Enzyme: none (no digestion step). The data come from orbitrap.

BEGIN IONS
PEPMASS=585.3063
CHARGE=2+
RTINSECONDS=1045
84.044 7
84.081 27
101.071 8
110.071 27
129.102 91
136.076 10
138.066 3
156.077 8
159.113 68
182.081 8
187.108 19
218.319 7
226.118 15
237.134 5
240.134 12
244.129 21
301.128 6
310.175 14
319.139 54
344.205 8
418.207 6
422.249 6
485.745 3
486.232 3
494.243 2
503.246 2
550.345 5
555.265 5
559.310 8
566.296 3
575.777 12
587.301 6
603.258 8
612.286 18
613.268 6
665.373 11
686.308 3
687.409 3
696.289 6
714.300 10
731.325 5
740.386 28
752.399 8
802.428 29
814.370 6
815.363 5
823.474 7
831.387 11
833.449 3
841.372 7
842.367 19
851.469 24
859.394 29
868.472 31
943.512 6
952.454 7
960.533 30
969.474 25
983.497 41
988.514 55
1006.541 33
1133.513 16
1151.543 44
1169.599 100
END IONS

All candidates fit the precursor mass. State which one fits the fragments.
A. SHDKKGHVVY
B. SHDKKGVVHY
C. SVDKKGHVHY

C fits best. b and y ions matched: 2 for A, 6 for B and 12 for C.

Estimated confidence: 99%
Peak labels: 84.081 K-NH3 immonium | 110.071 H immonium | 136.076 Y immonium | 159.113 a2 | 182.081 y1 | 187.108 b2 | 301.128 y2-H2O | 319.139 y2 | 418.207 y3 | 422.249 KGHV internal | 555.265 y4 | 612.286 y5 | 740.386 y6 | 752.399 b7 | 823.474 a8 | 833.449 b8-H2O | 851.469 b8 | 868.472 y7 | 960.533 a9 | 983.497 y8 | 988.514 b9 | 1169.599 p